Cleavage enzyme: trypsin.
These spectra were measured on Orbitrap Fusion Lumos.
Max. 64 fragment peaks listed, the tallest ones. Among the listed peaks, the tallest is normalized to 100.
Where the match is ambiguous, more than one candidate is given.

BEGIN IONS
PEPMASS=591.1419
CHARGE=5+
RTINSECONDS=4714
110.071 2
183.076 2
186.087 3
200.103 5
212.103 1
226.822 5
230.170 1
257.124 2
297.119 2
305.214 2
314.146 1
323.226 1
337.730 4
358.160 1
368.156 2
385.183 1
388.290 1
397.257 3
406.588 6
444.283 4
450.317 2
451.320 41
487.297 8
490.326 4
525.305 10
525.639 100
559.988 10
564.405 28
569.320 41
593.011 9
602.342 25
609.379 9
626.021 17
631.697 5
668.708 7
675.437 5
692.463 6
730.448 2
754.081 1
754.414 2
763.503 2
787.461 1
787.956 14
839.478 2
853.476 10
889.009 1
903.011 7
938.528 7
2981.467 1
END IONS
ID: (+304.21)-K(+304.21)IETHLEDMVAQANAQLK(+304.21) [99%]
Formula: C111[13C]21H222N28[15N]6O38S
Theoretical neutral mass: 2950.6732 Da
Precursor error: -0.0 ppm
Bond coverage: 13 of 17
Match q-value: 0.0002
Observed mass: 2950.673 Da
Stretches of unproven order: K1-E3, T4-H5, A13-N14
Matched peaks:
mz,ion
110.071,imm H
186.087,internal AN
200.103,internal AQ
257.124,internal ANA
305.214,tag ion
314.146,internal QAN
358.160,internal LED
368.156,internal ETH
385.183,internal AQAN
406.588,b5(3+)
444.283,b6(3+)
451.320,y1
487.297,b7(3+)
490.326,b3(2+)
525.639,b8(3+)
564.405,y2
569.320,b9(3+)
602.342,b10(3+)
609.379,b5(2+)
626.021,b11(3+)
668.708,b12(3+)
675.437,y3-17
692.463,y3
730.448,b7(2+)
754.081,b15(3+)
754.414,b15(3+) M+1
763.503,y4
787.956,b8(2+)
853.476,b9(2+)
903.011,b10(2+)
938.528,b11(2+)